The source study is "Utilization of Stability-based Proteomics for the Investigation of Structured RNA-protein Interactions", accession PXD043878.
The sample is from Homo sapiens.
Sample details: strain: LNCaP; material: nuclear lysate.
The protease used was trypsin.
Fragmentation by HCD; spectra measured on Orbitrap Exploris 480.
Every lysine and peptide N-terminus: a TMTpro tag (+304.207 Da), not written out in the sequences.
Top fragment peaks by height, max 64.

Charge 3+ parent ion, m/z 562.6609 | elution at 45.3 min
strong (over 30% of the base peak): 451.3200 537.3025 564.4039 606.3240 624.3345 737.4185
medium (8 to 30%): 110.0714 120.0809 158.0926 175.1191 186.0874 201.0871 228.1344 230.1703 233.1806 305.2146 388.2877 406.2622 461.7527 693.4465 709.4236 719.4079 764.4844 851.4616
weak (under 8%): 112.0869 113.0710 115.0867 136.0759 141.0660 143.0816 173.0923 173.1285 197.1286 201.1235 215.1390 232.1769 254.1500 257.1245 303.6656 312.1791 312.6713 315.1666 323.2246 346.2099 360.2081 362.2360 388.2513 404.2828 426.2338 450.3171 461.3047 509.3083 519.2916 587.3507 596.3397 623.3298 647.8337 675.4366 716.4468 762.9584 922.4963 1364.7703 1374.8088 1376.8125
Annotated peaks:
m/z 451.3200: y1
m/z 564.4039: y2
m/z 693.4465: y3
m/z 764.4844: y4
m/z 406.2622: b1
m/z 537.3025: b2
m/z 624.3345: b3
m/z 737.4185: b4
m/z 851.4616: b5
m/z 922.4963: b6
m/z 675.4366: y3-H2O
m/z 519.2916: b2-H2O
m/z 606.3240: b3-H2O
m/z 719.4079: b4-H2O
m/z 509.3083: a2
m/z 596.3397: a3
m/z 709.4236: a4
m/z 115.0867: int AA-CO
m/z 143.0816: int AA
m/z 158.0926: int NA-CO
m/z 173.0923: int AE-CO
m/z 173.1285: int SI-CO
m/z 186.0874: int NA
m/z 201.0871: int AE
m/z 201.1235: int SI
m/z 228.1344: int IN
m/z 257.1245: int NAA
m/z 315.1666: int SIN
m/z 305.2146: tag ion
Leading candidate: TMSINAAELK - 99%
PTMs: only the fixed ones
Chemical formula: C61[13C]14H130N14[15N]4O22S
Calculated mass: 1684.9679 Da
Error: -4.2 ppm
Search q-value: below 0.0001
Species: Homo sapiens
Measured neutral mass: 1684.961 Da
Order not shown by the fragments: none